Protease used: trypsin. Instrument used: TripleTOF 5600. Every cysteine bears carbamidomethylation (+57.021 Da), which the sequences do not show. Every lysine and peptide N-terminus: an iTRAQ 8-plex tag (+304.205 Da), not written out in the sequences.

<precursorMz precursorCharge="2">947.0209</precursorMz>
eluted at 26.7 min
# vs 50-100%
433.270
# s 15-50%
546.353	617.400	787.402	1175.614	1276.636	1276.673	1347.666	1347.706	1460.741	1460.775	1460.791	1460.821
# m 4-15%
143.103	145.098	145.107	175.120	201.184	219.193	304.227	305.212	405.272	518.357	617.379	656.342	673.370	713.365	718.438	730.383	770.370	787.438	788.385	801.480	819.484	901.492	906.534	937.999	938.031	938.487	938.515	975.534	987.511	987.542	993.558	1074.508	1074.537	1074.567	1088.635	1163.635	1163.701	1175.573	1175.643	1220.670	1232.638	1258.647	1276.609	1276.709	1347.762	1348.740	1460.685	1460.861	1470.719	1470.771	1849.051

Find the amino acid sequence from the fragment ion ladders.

Precursor m/z 947.0209, charge 2+, neutral mass 1892.027 Da.

The y ladder begins at 19.018 (water plus a proton) and is read from the C-terminus:
y1 175.120: +156.102 = R
y(n) 673.370: +498.250 = a gap, left open
y(n) 730.383: +57.013 = G
y(n) 787.402: +57.019 = G
y(n) 987.511: +200.109 = tentatively L/I + S, or T + V, order unknown
y(n) 1276.636: +289.125 = a gap, left open
y(n) 1460.775: +184.139 = tentatively A + L/I, order unknown
The whole peptide (MH+) lies 432.26 above the last y ion, matching Q with the terminal +304.21

We read the b series from the N-terminus, starting from a proton (1.007):
b1 433.270: +432.263 = Q with the terminal +304.21
b2 546.353: +113.083 = L/I
b3 617.400: +71.047 = A
b4 718.438: +101.038 = T
b5 819.484: +101.046 = T
b6 906.534: +87.050 = S
b7 993.558: +87.024 = S
b(n) 1220.670: +227.112 = tentatively L/I + N, or Q + V, order unknown

b 993.558 plus y 787.402 differs from the neutral mass plus two protons by 113.08 = L/I

Partial sequence: QLATTSSLGG<gap 498.250>R. Mass does not tell L from I, so L stands for either.

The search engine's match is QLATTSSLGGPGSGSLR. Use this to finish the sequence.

Gap 498.250 -> PGSGSL (498.244)
Total: 1892.027 Da calculated, 1892.027 Da from the precursor.

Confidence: 0.99
Identified fragments: y1 at 175.120, y7 at 673.370, y8 at 730.383, y9 at 787.402, y11 at 987.511, y12 at 1074.567, y13 at 1175.614, y14 at 1276.636, y15 at 1347.706, y16 at 1460.775, b1 at 433.270, b2 at 546.353, b3 at 617.400, b4 at 718.438, b5 at 819.484, b6 at 906.534, b7 at 993.558, b9 at 1163.635, b10 at 1220.670, y7-NH3 at 656.342, y8-NH3 at 713.365, y9-NH3 at 770.370, y14-H2O at 1258.647, b5-H2O at 801.480, b7-H2O at 975.534, b8-H2O at 1088.635, a1 at 405.272, a2 at 518.357, p-H2O++ at 938.031, p-NH3++ at 938.515, tag ion at 305.212